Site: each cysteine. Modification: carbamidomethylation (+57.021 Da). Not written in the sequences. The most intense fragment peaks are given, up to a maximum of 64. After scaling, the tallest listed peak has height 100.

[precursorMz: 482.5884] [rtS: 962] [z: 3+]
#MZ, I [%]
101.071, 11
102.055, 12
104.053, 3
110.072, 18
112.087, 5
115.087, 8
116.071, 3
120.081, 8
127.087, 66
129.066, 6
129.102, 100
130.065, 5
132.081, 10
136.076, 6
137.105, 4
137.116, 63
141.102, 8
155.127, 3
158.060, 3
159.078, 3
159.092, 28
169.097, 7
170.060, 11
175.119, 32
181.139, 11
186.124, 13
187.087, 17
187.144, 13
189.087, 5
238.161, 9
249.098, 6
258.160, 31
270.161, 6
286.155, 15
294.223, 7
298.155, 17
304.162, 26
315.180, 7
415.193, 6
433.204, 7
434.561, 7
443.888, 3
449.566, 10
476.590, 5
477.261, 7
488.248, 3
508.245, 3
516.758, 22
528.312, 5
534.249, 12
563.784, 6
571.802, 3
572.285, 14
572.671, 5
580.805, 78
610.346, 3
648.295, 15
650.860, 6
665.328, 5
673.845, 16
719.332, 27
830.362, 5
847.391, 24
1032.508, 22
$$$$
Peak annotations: 175.119: y1 | 304.162: y2 | 433.204: y3 | 534.249: y4 | 648.295: y5 | 719.332: y6 | 847.391: y7 | 488.248: y8(2+) | 1032.508: y9 | 516.758: y9(2+) | 580.805: y10(2+) | 673.845: y11(2+) | 449.566: y11(3+) | 286.155: b2 | 571.802: b10(2+) | 415.193: y3-H2O | 830.362: y7-NH3 | 508.245: y9-NH3(2+) | 665.328: y11-NH3(2+) | 258.160: a2 | 186.124: int. KG | 315.180: int. WK | 101.071: immonium Q | 102.055: immonium E | 112.087: immonium R-NH3 | 159.092: immonium W
Proposed sequence: VWKGKQANTEER
ID confidence: near certain, 99%
PTMs: none
Formula: C62H100N20O20
Monoisotopic mass: 1444.7423 Da
Precursor error: +0.8 ppm
Bonds covered: 11 of 11
From protein: Gelsolin (GSN, P06396)
Residues the ladder does not order: none

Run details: The sample under study is from Homo sapiens. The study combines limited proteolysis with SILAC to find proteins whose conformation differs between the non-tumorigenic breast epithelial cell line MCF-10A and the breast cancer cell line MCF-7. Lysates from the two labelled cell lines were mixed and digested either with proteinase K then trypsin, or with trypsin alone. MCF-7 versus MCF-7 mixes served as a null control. Recorded for this sample: strain: MCF-7; material: cell lysate; method: SILAC, Q Exactive; silac pair: MCF-7 vs MCF-7 control. Peptide fragmentation: HCD.